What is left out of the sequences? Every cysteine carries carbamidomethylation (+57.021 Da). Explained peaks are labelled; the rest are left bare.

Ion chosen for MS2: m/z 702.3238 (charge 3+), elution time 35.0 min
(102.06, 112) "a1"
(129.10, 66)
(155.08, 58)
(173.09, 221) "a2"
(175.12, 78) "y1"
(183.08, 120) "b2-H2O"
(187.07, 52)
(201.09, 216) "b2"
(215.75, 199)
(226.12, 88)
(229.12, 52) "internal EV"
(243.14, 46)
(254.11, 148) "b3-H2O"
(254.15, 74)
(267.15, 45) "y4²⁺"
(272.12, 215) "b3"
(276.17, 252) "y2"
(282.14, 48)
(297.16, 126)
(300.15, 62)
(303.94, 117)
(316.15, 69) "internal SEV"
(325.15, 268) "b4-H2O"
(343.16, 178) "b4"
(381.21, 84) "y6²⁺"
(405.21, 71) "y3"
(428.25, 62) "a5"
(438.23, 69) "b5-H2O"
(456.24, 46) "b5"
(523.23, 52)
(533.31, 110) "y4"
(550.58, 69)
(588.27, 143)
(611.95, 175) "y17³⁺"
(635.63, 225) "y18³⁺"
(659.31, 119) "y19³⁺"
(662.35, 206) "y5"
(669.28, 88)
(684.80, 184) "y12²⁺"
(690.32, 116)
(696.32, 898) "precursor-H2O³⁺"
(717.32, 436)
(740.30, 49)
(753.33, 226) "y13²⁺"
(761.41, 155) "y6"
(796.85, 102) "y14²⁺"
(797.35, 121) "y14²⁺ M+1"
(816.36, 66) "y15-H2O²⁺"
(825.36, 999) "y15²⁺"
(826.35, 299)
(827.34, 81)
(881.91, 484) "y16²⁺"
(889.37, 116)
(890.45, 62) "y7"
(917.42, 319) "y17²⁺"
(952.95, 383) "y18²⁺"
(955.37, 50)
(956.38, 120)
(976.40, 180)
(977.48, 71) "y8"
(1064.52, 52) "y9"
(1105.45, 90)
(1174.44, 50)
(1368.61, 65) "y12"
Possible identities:
* EAAALGSHGSCSSEVEKETR (confidence 99%)
Cleavages seen: 17 of 19; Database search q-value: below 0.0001; Protein: V-type proton ATPase subunit G 1 (Atp6v1g1, Q9CR51); Species: Mus musculus; Observed mass: 2103.950 Da
Likely co-fragmented peptide: EGIESGDPGTDDGR (2+), giving b2 187.07, b3 300.15, y7 717.32, y9 889.37, y10 976.40

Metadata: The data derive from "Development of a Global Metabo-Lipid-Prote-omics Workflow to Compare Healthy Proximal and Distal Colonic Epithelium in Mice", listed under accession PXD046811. Species: Mus musculus. The sample: genotype: wild type; health: healthy. For digestion, trypsin was used. Tandem mass spectra were obtained on Q Exactive HF-X by means of HCD fragmentation.